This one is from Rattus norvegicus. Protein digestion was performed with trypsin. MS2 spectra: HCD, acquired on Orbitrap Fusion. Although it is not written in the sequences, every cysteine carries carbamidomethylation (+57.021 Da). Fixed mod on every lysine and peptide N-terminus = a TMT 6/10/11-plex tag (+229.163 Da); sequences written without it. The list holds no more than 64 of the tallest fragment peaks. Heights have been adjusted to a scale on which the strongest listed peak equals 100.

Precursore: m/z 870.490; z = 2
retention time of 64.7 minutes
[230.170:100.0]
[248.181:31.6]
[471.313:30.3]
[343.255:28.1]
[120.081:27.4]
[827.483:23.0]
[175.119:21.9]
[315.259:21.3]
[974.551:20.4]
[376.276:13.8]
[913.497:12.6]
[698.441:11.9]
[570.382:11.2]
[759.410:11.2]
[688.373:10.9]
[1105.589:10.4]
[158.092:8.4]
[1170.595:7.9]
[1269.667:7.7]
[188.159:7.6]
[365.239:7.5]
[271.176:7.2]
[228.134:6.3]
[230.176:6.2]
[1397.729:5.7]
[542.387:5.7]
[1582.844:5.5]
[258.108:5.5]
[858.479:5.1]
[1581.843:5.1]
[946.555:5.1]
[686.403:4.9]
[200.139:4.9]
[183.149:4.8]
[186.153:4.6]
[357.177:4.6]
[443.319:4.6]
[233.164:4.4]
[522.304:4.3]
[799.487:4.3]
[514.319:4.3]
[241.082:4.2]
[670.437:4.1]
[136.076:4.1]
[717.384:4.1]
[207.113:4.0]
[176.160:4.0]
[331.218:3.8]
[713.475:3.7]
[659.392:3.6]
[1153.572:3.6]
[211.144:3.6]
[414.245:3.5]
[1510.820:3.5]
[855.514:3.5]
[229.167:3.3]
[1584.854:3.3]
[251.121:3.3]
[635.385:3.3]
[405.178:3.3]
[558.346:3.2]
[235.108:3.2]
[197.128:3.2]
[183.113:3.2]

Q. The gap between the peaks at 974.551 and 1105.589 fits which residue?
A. Gap: 131.038 | Match: methionine (M) | Residue mass: 131.040

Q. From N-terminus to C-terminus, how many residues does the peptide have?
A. The peptide has 12 residues.

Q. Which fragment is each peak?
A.
- 230.170: intact tag
- 471.313: b2+
- 343.255: b1+
- 120.081: imm(F)
- 827.483: b5+
- 175.119: y1+
- 315.259: a1+
- 974.551: b6+
- 913.497: y7+
- 698.441: b4+
- 570.382: b3+
- 1105.589: b7+
- 158.092: y1-NH3+
- 1170.595: y9+
- 1269.667: y10+
- 271.176: y2-NH3+
- 228.134: internal QV
- 1397.729: y11+
- 542.387: a3+
- 258.108: internal QE
- 946.555: a6+
- 200.139: internal QV-CO
- 357.177: internal VQE
- 443.319: a2+
- 522.304: y4+
- 799.487: a5+
- 207.113: internal SF-CO
- 1153.572: y9-NH3+
- 635.385: y5+
- 405.178: internal QEF
- 235.108: internal SF

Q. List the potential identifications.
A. LQVQEFMLSFLR
Confidence in the match: 99%

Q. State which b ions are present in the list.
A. b1, b2, b3, b4, b5, b6 and b7.

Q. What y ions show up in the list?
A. y1, y4, y5, y7, y9, y10 and y11.

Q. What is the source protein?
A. 1-phosphatidylinositol 4,5-bisphosphate phosphodiesterase gamma-1 (Plcg1, P10686), residues 271 to 282.

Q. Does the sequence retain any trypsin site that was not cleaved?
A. None present.